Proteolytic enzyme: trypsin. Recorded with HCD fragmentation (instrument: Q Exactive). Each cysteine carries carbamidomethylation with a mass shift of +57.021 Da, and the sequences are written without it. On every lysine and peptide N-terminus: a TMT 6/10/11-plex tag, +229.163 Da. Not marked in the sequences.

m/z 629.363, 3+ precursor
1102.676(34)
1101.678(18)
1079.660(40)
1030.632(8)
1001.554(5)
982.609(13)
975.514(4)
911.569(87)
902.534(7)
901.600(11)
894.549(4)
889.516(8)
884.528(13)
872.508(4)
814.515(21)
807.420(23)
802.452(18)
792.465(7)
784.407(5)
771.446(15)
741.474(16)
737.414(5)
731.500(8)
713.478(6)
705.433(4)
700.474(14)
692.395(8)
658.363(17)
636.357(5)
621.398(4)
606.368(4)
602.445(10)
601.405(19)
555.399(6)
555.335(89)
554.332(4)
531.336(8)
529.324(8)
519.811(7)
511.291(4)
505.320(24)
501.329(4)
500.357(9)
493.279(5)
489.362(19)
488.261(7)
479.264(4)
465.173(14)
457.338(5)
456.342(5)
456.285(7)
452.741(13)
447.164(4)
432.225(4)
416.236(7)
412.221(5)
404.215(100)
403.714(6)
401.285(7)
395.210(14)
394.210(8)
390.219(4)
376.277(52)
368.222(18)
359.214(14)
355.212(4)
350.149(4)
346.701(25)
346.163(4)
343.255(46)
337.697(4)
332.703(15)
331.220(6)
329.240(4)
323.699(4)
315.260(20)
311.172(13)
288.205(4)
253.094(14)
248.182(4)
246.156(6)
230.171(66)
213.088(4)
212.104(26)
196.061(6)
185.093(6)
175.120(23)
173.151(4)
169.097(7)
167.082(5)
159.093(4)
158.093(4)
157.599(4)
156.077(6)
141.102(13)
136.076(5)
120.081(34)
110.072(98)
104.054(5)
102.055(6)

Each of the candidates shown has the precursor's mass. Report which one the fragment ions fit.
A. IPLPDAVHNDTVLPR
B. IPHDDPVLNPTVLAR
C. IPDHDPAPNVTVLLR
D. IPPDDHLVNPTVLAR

It's C: IPDHDPAPNVTVLLR.

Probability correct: 0.99
Fragment annotation: 175.120 y1, 288.205 y2, 401.285 y3, 500.357 y4, 601.405 y5, 700.474 y6, 814.515 y7, 911.569 y8, 456.285 y8++, 982.609 y9, 1079.660 y10, 343.255 b1, 555.335 b3, 692.395 b4, 346.701 b4++, 807.420 b5, 404.215 b5++, 452.741 b6++, 975.514 b7, 488.261 b7++, 158.093 y1-NH3, 894.549 y8-NH3, 337.697 b4-H2O++, 395.210 b5-H2O++, 315.260 a1, 141.102 internal PA-CO, 169.097 internal PA, 185.093 internal PD-CO, 212.104 internal PN, 213.088 internal PD, 253.094 internal DH, 311.172 internal PNV, 350.149 internal PDH, 412.221 internal PNVT, 465.173 internal PDHD, 479.264 internal PAPNV, 511.291 internal PNVTV, 110.072 imm(H), 230.171 tag ion